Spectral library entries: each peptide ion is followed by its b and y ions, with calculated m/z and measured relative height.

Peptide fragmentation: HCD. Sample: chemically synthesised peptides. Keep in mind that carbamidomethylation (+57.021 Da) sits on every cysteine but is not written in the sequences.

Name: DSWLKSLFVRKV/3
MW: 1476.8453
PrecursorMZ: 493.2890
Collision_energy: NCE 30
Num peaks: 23
118.09 44 y1
203.07 209 b2
246.18 33 y2
251.18 44 y4(2+)
324.71 198 y5(2+)
381.26 22 y6(2+)
389.15 110 b3
402.28 121 y3
424.77 132 y7(2+)
488.82 560 y8(2+)
501.35 428 y4
502.23 77 b4
545.36 856 y9(2+)
616.84 22 b10(2+)
638.40 999 y10(2+)
648.42 472 y5
680.89 110 b11(2+)
681.92 176 y11(2+)
717.36 143 b6
761.50 88 y6
830.44 55 b7
848.54 263 y7
976.63 66 y8

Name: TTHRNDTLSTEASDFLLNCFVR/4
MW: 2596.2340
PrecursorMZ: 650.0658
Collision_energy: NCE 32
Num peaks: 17
175.12 210 y1
203.10 90 b2
421.26 120 y3
470.24 70 b8(2+)
564.28 110 b10(2+)
581.29 230 y4
628.80 320 b11(2+)
664.32 330 b12(2+)
695.33 709 y5
707.83 70 b13(2+)
765.34 999 b14(2+)
808.41 679 y6
838.88 250 b15(2+)
895.42 80 b16(2+)
921.50 160 y7
939.46 260 b8
1026.50 70 b9

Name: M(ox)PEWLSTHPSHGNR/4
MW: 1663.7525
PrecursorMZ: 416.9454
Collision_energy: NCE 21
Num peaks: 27
175.12 30 y1
242.12 30 y4(2+)
245.10 60 b2
268.80 60 y7(3+)
285.64 20 y5(2+)
302.48 70 y8(3+)
331.49 270 y9(3+)
334.17 390 y6(2+)
346.18 130 y3
369.19 200 y10(3+)
374.14 50 b3
402.70 230 y7(2+)
431.21 70 y11(3+)
440.53 20 b11(3+)
453.22 170 y8(2+)
474.23 20 y12(3+)
483.24 30 y4
496.74 999 y9(2+)
499.72 20 b8(2+)
506.58 759 y13(3+)
553.28 190 y10(2+)
560.22 120 b4
570.27 30 y5
646.32 130 y11(2+)
667.33 210 y6
673.30 50 b5
710.84 50 y12(2+)

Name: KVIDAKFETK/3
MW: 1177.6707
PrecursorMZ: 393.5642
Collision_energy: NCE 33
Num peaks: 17
147.11 454 y1
228.17 91 b2
248.16 938 y2
326.69 121 y5(2+)
341.25 61 b3
362.21 272 y6(2+)
377.20 182 y3
419.72 121 y7(2+)
456.28 151 b4
476.26 182 y8(2+)
524.27 999 y4
525.80 30 y9(2+)
527.32 121 b5
652.37 212 y5
723.40 212 y6
838.43 575 y7
951.51 61 y8

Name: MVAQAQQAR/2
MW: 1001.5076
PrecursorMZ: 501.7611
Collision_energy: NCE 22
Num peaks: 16
175.12 80 y1
231.12 589 b2
246.16 40 y2
302.15 150 b3
351.19 60 y6(2+)
374.21 90 y3
386.71 440 y7(2+)
430.21 110 b4
436.24 70 y8(2+)
501.25 230 b5
573.31 370 y5
629.31 30 b6
701.37 260 y6
757.37 40 b7
772.41 999 y7
871.47 70 y8

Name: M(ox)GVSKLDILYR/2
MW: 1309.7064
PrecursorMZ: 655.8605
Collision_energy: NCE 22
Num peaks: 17
175.12 266 y1
205.06 266 b2
304.13 866 b3
338.18 200 y2
391.16 67 b4
451.27 133 y3
504.30 133 y8(2+)
519.26 133 b5
553.83 200 y9(2+)
564.35 599 y4
632.34 133 b6
679.38 466 y5
747.37 400 b7
792.46 599 y6
860.45 200 b8
920.56 200 y7
1007.59 999 y8